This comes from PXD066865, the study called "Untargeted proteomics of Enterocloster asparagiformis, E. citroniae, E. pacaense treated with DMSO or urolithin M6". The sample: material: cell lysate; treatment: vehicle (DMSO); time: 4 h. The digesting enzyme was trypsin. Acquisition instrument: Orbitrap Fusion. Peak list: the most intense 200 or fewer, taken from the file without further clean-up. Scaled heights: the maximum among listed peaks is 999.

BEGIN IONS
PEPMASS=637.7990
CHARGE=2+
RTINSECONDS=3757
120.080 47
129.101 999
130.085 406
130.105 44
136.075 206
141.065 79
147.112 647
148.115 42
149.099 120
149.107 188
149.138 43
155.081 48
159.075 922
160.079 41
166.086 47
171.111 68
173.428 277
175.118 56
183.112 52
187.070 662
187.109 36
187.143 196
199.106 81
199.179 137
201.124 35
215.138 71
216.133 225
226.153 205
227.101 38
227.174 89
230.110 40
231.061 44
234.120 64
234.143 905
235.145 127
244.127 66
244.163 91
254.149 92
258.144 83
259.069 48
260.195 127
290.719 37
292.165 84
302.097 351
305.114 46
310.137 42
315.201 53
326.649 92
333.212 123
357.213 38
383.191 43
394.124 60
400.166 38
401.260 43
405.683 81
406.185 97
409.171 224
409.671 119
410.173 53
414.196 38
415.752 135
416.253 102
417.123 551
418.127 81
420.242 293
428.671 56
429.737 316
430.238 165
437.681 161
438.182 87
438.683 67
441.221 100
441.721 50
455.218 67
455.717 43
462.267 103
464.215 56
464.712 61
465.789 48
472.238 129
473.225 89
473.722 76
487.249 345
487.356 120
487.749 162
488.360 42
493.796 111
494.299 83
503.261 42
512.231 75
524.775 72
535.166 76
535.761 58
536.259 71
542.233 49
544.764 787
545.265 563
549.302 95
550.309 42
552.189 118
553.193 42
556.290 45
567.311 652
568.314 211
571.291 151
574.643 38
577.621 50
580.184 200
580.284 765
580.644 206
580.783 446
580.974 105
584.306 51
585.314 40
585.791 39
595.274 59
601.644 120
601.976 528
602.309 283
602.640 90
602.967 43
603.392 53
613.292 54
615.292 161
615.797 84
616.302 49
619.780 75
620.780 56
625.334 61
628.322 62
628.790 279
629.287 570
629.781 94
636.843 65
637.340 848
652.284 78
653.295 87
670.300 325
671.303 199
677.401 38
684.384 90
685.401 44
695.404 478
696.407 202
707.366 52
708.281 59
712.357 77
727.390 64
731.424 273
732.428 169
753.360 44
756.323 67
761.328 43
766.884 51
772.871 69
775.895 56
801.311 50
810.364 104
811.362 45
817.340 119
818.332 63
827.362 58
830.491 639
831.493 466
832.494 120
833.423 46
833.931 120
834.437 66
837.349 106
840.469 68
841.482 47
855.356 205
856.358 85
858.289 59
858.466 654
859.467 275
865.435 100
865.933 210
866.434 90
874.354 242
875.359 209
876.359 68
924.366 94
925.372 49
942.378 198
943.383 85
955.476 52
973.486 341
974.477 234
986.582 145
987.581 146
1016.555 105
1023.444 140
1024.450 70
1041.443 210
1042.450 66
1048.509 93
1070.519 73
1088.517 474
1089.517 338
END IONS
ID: DADDYKFSVSK, 99%
Formula: C56H83N13O21
Calculated mass: 1273.5826 Da
Backbone bonds with an ion: 10 of 10
Protein match: Cell wall-binding repeat protein (CLOSTASPAR_06705, C0DBP8)
Organism: [Clostridium] asparagiforme
Measured neutral mass: 1273.583 Da
Marked peaks:
  120.080 immonium F
  129.101 y(1)-H2O+
  130.085 y(1)-NH3+
  130.105 y(1)-H2O+ isotope
  136.075 immonium Y
  147.112 y(1)+
  148.115 y(1)+ isotope
  159.075 a(2)+
  160.079 a(2)+ isotope
  187.070 b(2)+
  216.133 y(2)-H2O+
  231.061 DD internal
  234.143 y(2)+
  235.145 y(2)+ isotope
  292.165 YK internal
  302.097 b(3)+
  315.201 y(3)-H2O+
  333.212 y(3)+
  394.124 DDY internal
  417.123 b(4)+
  418.127 b(4)+ isotope
  420.242 y(4)+
  429.737 y(7)++
  430.238 y(7)++ isotope
  462.267 KFSV internal
  487.249 y(8)++
  487.749 y(8)++ isotope
  535.761 y(9)-H2O++
  536.259 y(9)-H2O++ isotope
  544.764 y(9)++
  545.265 y(9)++ isotope
  549.302 y(5)-H2O+
  550.309 y(5)-H2O+ isotope
  552.189 a(5)+
  553.193 a(5)+ isotope
  567.311 y(5)+
  568.314 y(5)+ isotope
  580.184 b(5)+
  580.284 y(10)++
  580.783 y(10)++ isotope
  628.790 prec-H2O++
  629.287 prec-NH3++
  695.404 y(6)+
  696.407 y(6)+ isotope
  708.281 b(6)+
  858.466 y(7)+
  859.467 y(7)+ isotope
  924.366 b(8)-H2O+
  925.372 b(8)-H2O+ isotope
  942.378 b(8)+
  943.383 b(8)+ isotope
  955.476 y(8)-H2O+
  973.486 y(8)+
  1023.444 b(9)-H2O+
  1024.450 b(9)-H2O+ isotope
  1041.443 b(9)+
  1042.450 b(9)+ isotope
  1088.517 y(9)+
  1089.517 y(9)+ isotope